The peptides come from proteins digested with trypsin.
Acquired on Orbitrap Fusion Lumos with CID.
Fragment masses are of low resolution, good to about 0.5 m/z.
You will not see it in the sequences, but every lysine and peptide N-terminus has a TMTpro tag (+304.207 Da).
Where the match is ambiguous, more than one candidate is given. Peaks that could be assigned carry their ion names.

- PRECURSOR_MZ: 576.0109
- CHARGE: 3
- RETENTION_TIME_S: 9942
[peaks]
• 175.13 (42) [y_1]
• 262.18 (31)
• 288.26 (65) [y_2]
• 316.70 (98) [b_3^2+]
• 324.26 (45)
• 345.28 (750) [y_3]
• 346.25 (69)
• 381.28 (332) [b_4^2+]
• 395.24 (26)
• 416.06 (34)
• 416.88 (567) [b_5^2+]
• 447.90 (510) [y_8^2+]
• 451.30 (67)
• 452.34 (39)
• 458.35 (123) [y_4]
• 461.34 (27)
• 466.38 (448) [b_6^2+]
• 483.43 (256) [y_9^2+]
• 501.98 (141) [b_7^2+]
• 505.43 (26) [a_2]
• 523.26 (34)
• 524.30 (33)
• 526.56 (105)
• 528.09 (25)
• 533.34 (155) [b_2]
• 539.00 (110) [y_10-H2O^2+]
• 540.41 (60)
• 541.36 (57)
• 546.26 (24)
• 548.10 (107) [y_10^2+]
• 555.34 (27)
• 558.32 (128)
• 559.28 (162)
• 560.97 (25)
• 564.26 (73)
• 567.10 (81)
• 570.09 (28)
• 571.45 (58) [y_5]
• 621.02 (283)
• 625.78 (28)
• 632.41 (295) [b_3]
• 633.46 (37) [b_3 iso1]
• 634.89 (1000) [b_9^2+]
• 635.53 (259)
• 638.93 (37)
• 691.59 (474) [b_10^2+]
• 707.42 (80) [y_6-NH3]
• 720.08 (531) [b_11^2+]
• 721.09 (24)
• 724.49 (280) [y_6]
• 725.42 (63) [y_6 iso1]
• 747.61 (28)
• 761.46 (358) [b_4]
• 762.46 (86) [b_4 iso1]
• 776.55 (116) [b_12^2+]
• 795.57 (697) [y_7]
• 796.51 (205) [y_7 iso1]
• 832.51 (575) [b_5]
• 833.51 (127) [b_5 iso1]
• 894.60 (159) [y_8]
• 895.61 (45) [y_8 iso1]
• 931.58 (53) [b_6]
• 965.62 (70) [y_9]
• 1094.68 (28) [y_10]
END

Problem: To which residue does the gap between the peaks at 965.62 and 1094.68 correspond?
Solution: Taking the difference yields 129.06, in agreement with glutamate (E), residue mass 129.04.

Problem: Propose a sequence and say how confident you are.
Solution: DLVEAVAH(ox)ILGIR (confidence 0.90)

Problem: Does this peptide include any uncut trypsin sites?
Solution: No.